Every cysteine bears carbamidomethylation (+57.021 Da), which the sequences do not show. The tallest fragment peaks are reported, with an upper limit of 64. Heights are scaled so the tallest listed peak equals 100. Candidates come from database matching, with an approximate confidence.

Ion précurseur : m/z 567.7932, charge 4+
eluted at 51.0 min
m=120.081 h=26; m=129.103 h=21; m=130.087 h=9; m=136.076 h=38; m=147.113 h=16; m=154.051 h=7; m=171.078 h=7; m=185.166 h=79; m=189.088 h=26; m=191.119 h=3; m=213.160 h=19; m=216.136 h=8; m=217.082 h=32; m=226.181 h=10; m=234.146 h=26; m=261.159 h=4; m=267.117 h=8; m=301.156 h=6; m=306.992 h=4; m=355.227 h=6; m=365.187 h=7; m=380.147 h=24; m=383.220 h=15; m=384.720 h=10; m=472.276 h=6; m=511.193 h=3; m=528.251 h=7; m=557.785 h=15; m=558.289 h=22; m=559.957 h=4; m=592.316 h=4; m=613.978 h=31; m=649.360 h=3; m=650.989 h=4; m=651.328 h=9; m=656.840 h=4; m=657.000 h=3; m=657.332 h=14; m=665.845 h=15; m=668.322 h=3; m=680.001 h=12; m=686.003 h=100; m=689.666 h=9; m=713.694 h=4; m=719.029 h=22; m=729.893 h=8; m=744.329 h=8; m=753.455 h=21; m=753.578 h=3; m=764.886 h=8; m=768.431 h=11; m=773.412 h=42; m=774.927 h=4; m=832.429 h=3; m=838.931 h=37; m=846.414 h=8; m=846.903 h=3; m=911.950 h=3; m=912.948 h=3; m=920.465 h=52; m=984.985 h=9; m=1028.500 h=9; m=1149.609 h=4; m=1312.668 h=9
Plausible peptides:
* LVSEYMSKKIKVDEFVTHN[Deamidated] (confidence 90%)
Calculated monoisotopic mass: 2267.1508 Da; Mass error: -3.1 ppm; Intensity explained: 61%; Backbone bonds with an ion: 8 of 18; Protein: Alcohol dehydrogenase class-3 (ADH5, P11766); Residues: 331-349; Neutral mass: 2267.144 Da; Stretches of unproven order: K9-N19
Interpreted peaks:
m=120.081 h=26 "F immonium"; m=129.103 h=21 "?"; m=130.087 h=9 "?"; m=136.076 h=38 "Y immonium"; m=147.113 h=16 "?"; m=154.051 h=7 "?"; m=171.078 h=7 "?"; m=185.166 h=79 "a2"; m=189.088 h=26 "int SE-CO"; m=191.119 h=3 "?"; m=213.160 h=19 "b2"; m=216.136 h=8 "?"; m=217.082 h=32 "int SE"; m=226.181 h=10 "?"; m=234.146 h=26 "?"; m=261.159 h=4 "?"; m=267.117 h=8 "?"; m=301.156 h=6 "?"; m=306.992 h=4 "?"; m=355.227 h=6 "?"; m=365.187 h=7 "?"; m=380.147 h=24 "?"; m=383.220 h=15 "?"; m=384.720 h=10 "?"; m=472.276 h=6 "?"; m=511.193 h=3 "?"; m=528.251 h=7 "?"; m=557.785 h=15 "?"; m=558.289 h=22 "?"; m=559.957 h=4 "?"; m=592.316 h=4 "?"; m=613.978 h=31 "y15^3"; m=649.360 h=3 "?"; m=650.989 h=4 "?"; m=651.328 h=9 "?"; m=656.840 h=4 "y11-H2O^2"; m=657.000 h=3 "?"; m=657.332 h=14 "y11-NH3^2"; m=665.845 h=15 "y11^2"; m=668.322 h=3 "?"; m=680.001 h=12 "?"; m=686.003 h=100 "y17^3"; m=689.666 h=9 "?"; m=713.694 h=4 "?"; m=719.029 h=22 "y18^3"; m=729.893 h=8 "y12^2"; m=744.329 h=8 "?"; m=753.455 h=21 "?"; m=753.578 h=3 "?"; m=764.886 h=8 "?"; m=768.431 h=11 "?"; m=773.412 h=42 "y13^2"; m=774.927 h=4 "?"; m=832.429 h=3 "?"; m=838.931 h=37 "y14^2"; m=846.414 h=8 "?"; m=846.903 h=3 "?"; m=911.950 h=3 "y15-NH3^2"; m=912.948 h=3 "?"; m=920.465 h=52 "y15^2"; m=984.985 h=9 "y16^2"; m=1028.500 h=9 "y17^2"; m=1149.609 h=4 "?"; m=1312.668 h=9 "y11-H2O"

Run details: Taxonomy: Homo sapiens. The technique used to fragment the peptides was HCD.